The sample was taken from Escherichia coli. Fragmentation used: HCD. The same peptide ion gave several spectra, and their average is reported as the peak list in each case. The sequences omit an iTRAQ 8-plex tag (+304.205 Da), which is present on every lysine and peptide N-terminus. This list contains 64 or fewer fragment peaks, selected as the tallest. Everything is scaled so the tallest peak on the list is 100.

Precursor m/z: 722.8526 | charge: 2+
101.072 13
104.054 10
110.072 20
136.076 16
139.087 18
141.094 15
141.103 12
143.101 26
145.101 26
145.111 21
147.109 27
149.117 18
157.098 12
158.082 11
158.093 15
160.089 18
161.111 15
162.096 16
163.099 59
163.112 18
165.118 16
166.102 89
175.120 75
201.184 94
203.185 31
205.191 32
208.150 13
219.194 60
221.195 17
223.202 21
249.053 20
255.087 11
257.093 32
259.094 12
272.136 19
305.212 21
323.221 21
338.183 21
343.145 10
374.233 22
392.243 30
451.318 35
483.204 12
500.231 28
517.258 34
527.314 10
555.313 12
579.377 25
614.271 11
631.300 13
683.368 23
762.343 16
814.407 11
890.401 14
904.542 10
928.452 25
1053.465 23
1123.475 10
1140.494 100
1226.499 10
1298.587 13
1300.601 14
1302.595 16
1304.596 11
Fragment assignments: 175.120 = y1, 517.258 = y4, 392.243 = b1, 500.231 = y4-NH3, 928.452 = b5, 1053.465 = y8, 683.368 = b3, 305.212 = cleaved tag, 272.136 = y2-NH3, 136.076 = Y immonium, 762.343 = y6, 158.093 = y1-NH3, 890.401 = y7, 631.300 = y5, 101.072 = Q immonium, 555.313 = b2, 814.407 = b4, 614.271 = y5-NH3, 104.054 = M immonium, 527.314 = a2, 343.145 = MNP internal
Assignment: SYQMNPMNR
ID confidence: 99%
Next best: -
Share of listed intensity explained: 28%
Cleavages seen: 6 of 8
From protein: Delta-aminolevulinic acid dehydratase (hemB, P0ACB2)
Residues: 218-226
Residues whose order the peaks leave open: P6-N8